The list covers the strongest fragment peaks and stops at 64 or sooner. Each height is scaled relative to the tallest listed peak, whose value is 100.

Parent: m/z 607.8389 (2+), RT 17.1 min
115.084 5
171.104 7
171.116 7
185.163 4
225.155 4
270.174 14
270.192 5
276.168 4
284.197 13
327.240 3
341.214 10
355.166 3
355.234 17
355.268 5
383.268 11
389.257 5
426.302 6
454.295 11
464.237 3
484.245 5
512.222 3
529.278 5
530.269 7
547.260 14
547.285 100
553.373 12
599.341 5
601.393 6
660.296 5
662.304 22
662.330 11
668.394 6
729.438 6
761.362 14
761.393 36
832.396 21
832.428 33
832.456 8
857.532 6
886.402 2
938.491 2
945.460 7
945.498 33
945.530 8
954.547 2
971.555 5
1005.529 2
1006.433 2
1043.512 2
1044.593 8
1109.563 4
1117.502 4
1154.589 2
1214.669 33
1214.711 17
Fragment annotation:
- y2, 276.168
- y5, 547.285
- y6, 662.304
- y7, 761.393
- y8, 832.428
- y9, 945.498
- b2, 171.116
- b4, 383.268
- b5, 454.295
- b6, 553.373
- b7, 668.394
- y5-H2O, 529.278
- internal-AVL, 284.197
- internal-AVLA, 355.234
Putative peptide: VAVLAVDPSSTR
Estimated confidence: very strong
Molecular formula: C52H91N15O18
Calculated mass: 1213.6667 Da
Cleavages seen: 7 of 11
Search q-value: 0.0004
Measured neutral mass: 1213.663 Da

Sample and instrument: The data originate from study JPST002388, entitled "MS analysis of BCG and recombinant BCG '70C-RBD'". The sample: organism: Mycobacterium bovis BCG; medium: Sauton medium; extract: SDS-PAGE gel band, in-gel trypsin digest. Cleaved with trypsin. Tandem mass spectra were obtained on TripleTOF 5600.